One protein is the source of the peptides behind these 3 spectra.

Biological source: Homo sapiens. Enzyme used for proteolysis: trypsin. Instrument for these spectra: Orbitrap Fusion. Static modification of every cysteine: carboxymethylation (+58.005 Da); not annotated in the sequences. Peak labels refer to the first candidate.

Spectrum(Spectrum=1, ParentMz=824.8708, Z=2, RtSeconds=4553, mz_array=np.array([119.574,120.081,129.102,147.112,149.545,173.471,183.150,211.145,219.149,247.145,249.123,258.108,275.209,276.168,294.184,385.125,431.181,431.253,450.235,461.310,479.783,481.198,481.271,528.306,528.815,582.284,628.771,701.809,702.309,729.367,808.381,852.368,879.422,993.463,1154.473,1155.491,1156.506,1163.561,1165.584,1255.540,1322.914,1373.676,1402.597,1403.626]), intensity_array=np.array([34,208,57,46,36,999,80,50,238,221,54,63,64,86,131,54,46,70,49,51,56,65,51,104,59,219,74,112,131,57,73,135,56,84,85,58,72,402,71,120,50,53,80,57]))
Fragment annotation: 147.11 y1 +K | 275.21 y2 +K | 461.31 y4 +SV | 808.38 y7 +CGE | 879.42 y8 +A | 993.46 y9 +N | 1154.47 y10 +C | 1255.54 y11 +T | 1402.60 y12 +F | 701.81 y12++ | 247.15 b2 +VF | 129.10 y1-H2O | 219.15 a2 | 120.08 immonium F | 702.31 y12++ isotope
Top candidate: VFFTCNACGESVKK (very strong, 99%)

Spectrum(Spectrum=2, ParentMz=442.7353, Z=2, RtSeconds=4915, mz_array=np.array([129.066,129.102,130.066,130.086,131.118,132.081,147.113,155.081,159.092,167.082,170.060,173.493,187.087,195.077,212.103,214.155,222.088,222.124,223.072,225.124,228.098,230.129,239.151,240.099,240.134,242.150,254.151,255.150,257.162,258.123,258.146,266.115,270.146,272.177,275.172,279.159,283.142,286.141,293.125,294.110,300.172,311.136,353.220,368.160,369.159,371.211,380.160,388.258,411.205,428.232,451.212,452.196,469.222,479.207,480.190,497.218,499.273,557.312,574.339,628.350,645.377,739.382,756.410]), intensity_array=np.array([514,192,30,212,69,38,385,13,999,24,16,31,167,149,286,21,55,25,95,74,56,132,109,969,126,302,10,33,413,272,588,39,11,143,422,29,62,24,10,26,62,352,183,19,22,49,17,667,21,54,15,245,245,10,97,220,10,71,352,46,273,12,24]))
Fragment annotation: 147.11 y1 +K | 275.17 y2 +Q | 388.26 y3 +I | 574.34 y4 +W | 645.38 y5 +A | 240.10 b2 +(pyro)-QQ | 311.14 b3 +A | 497.22 b4 +W | 129.10 y1-H2O | 130.09 y1-NH3 | 257.16 y2-H2O | 258.15 y2-NH3 | 557.31 y4-NH3 | 279.16 y4-NH3++ | 628.35 y5-NH3 | 756.41 y6-NH3 | 222.09 b2-H2O | 223.07 b2-NH3 | 293.13 b3-H2O | 294.11 b3-NH3 | 479.21 b4-H2O | 480.19 b4-NH3 | 212.10 a2 | 283.14 a3 | 469.22 a4 | 214.16 IQ-CO internal | 230.13 AW-CO internal | 242.15 IQ internal | 258.12 AW internal | 272.18 WI-CO internal | 300.17 WI internal | 371.21 AWI internal | 428.23 WIQ internal | 159.09 immonium W
Top candidate: (pyro)-QQAWIQK (very strong, 99%)

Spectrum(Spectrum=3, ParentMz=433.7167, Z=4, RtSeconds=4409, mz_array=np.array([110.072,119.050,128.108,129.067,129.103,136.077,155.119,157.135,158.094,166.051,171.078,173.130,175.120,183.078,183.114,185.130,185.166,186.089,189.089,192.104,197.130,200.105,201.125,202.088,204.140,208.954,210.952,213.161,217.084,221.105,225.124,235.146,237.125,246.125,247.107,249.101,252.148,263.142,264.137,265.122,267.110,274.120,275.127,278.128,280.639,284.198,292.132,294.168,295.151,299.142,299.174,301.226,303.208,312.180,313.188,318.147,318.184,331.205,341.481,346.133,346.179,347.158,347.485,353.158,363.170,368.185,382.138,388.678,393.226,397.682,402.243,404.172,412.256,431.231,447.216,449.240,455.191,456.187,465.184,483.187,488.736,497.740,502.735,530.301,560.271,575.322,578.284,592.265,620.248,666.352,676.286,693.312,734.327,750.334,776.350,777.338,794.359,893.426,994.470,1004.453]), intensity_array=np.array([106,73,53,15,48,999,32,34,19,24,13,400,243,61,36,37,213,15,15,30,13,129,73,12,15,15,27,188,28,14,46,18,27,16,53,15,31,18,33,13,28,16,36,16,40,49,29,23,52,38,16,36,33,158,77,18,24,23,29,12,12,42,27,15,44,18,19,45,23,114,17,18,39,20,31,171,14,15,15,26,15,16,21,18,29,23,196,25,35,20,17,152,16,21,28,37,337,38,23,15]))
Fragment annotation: 175.12 y1 +R | 312.18 y2 +H | 449.24 y3 +H | 225.12 y3++ | 578.28 y4 +E | 693.31 y5 +D | 347.16 y5++ | 794.36 y6 +T | 397.68 y6++ | 893.43 y7 +V | 447.22 y7++ | 994.47 y8 +T | 497.74 y8++ | 213.16 b2 +VL | 284.20 b3 +A | 412.26 b4 +Q | 575.32 b5 +Y | 158.09 y1-NH3 | 294.17 y2-H2O | 295.15 y2-NH3 | 431.23 y3-H2O | 560.27 y4-H2O | 280.64 y4-H2O++ | 676.29 y5-NH3 | 776.35 y6-H2O | 777.34 y6-NH3 | 388.68 y6-H2O++ | 488.74 y8-H2O++ | 185.17 a2 | 157.14 LA-CO internal | 173.13 TV-CO internal | 183.11 TV-H2O internal | 185.13 LA internal | 189.09 TD-CO internal | 200.11 AQ internal | 201.13 TV internal | 217.08 TD internal | 237.13 YT-CO internal | 247.11 YT-H2O internal | 249.10 EH-H2O internal | 264.14 QY-CO internal | 265.12 YT internal | 267.11 EH internal | 275.13 HH internal | 292.13 QY internal | 313.19 LAQ internal | 363.17 AQY internal | 382.14 DEH internal | 404.17 EHH internal | 483.19 TDEH internal | 110.07 immonium H | 136.08 immonium Y
Top candidate: VLAQYYTVTDEHHR (very strong, 99%)

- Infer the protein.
  Cell growth-regulating nucleolar protein (LYAR, Q9NX58).

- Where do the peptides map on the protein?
  VFFTCNACGESVKK (2-15), QQAWIQK (74-80), VLAQYYTVTDEHHR (336-349).

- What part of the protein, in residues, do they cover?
  Sequence coverage: 35/379 residues, 9%.